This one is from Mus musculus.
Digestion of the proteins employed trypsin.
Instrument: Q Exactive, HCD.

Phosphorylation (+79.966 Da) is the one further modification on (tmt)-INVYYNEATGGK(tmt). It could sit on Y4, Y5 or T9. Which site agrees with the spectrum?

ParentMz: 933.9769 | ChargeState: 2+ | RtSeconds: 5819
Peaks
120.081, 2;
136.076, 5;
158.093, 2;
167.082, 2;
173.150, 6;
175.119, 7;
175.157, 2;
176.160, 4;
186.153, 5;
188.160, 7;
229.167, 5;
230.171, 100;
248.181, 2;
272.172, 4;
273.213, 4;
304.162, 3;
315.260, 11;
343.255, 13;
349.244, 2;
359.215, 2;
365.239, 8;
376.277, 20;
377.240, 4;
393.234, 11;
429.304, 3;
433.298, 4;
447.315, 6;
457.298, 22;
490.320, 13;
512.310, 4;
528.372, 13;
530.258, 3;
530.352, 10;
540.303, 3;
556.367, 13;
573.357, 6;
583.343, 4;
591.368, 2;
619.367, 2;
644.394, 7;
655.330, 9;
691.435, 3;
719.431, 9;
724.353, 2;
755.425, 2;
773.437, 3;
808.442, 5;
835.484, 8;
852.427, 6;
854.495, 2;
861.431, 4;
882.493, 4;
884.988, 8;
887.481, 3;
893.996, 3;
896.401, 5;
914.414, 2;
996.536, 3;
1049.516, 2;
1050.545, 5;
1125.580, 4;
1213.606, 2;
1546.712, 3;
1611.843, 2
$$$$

Take b5+ at 882.493, b6+ at 996.536 and b7+ at 1125.580: this evidence fits T9 and not Y5. Looking at b4+ at 719.431, b5+ at 882.493 and b7+ at 1125.580, the match is with T9, not with Y4. It sits on T9: (tmt)-INVYYNEAT(ph)GGK(tmt).

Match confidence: almost certain
Peaks accounted for: 136.076 = Y immonium | 230.171 = intact tag | 315.260 = a1+ | 343.255 = b1+ | 376.277 = y1+ | 429.304 = a2+ | 433.298 = y2+ | 457.298 = b2+ | 490.320 = y3+ | 528.372 = a3+ | 556.367 = b3+ | 573.357 = y4-H3PO4+ | 644.394 = y5-H3PO4+ | 691.435 = a4+ | 719.431 = b4+ | 773.437 = y6-H3PO4+ | 854.495 = a5+ | 882.493 = b5+ | 884.988 = precursor-H3PO4++ | 887.481 = y7-H3PO4+ | 996.536 = b6+ | 1050.545 = y8-H3PO4+ | 1125.580 = b7+ | 1213.606 = y9-H3PO4+